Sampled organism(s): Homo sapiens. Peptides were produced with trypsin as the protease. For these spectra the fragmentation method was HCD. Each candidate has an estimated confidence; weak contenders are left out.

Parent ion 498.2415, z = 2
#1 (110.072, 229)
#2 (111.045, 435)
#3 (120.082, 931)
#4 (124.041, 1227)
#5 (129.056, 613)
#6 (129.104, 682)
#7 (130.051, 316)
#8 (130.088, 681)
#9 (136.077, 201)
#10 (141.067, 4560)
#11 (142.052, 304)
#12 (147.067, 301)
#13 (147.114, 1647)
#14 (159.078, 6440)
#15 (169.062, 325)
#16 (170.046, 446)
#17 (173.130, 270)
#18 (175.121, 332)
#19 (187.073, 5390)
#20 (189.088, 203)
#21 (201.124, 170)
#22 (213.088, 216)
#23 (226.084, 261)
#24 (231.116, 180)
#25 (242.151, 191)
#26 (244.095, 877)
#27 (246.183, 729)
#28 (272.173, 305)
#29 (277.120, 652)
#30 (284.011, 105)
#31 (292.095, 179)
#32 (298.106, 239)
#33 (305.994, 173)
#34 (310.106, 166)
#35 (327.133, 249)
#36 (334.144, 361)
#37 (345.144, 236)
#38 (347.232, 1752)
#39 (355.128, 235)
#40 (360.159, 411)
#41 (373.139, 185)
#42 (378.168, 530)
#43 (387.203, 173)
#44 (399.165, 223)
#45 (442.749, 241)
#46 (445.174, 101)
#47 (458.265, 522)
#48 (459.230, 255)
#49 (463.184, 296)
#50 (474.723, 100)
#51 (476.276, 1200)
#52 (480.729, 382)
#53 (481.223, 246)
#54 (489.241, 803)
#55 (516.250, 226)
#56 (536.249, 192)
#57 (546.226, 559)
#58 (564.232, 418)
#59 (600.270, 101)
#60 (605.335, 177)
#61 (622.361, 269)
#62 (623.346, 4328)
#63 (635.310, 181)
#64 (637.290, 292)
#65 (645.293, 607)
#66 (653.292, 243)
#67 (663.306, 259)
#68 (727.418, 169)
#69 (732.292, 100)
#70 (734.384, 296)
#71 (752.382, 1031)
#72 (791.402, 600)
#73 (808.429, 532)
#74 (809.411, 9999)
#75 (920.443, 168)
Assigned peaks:
147.114: y1 +K
246.183: y2 +V
347.232: y3 +T
476.276: y4 +Q(deam)
623.346: y5 +F
752.382: y6 +E
809.411: y7 +G
187.073: b2 +GE
244.095: b3 +G
373.139: b4 +E
129.104: y1-H2O
130.088: y1-NH3
458.265: y4-H2O
605.335: y5-H2O
734.384: y6-H2O
791.402: y7-H2O
920.443: y8-H2O
169.062: b2-H2O
226.084: b3-H2O
355.128: b4-H2O
732.292: b7-H2O
159.078: a2
345.144: a4
489.241: parent-H2O^2+
173.130: int(TV-CO)
201.124: int(TV)
277.120: int(EF)
334.144: int(GEF)
360.159: int(FQ(deam)T-H2O)
378.168: int(FQ(deam)T)
463.184: int(EGEF)
120.082: imm. F
Call: GEGEFQ(deam)TVK - 99%
Mods: deamidation on Q6
Calculated monoisotopic mass: 994.4607 Da
Error: +7.7 ppm
Matched intensity: 71%
Order not fixed by the main ion series: G1-E2